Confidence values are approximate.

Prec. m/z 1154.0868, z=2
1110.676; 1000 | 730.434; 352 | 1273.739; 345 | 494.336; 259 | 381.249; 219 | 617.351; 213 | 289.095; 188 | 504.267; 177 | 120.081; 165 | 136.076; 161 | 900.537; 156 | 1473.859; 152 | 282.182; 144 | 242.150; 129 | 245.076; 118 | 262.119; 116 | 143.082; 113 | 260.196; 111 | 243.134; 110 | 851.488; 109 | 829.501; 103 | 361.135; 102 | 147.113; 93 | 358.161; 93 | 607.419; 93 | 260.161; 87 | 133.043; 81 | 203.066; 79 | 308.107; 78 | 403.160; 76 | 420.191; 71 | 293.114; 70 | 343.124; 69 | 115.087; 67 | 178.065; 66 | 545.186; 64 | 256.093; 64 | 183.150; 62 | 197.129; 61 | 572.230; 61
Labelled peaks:
147.113	y1 +K
260.196	y2 +L
504.267	y4 +DE
617.351	y5 +I
730.434	y6 +L
829.501	y7 +V
900.537	y8 +A
1110.676	y10 +PI
1273.739	y11 +Y
1473.859	y13 +SL
143.082	b2 +AA
572.230	b7-H2O
115.087	a2
203.066	int. SD
243.134	int. EL
245.076	int. DE
282.182	int. PIA
358.161	int. IDE
361.135	int. ASDS
381.249	int. PIAV
494.336	int. PIAVL
607.419	int. PIAVLI
136.076	immonium Y
Best match: AASDSGTDESLYPIAVLIDELK
Conf.: 0.99
PTMs: none
Chemical formula: C101H163N23O38
Mass error: +2.6 ppm
Matched intensity: 74%
Neutral mass: 2306.159 Da

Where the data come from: Species listed for the study: Spodoptera frugiperda and Trichoplusia ni. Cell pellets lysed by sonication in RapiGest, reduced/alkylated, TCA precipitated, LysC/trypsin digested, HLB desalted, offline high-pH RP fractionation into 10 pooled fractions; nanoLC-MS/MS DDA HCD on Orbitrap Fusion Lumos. Sample conditions: strain: Sf21; material: cells; extract: tryptic peptides, high pH reversed-phase prefractionated; method: MaxQuant Andromeda peak list, HCD FTMS. The protease used was trypsin. Where isotope peaks gave a fragment's charge, it was converted to its singly charged m/z.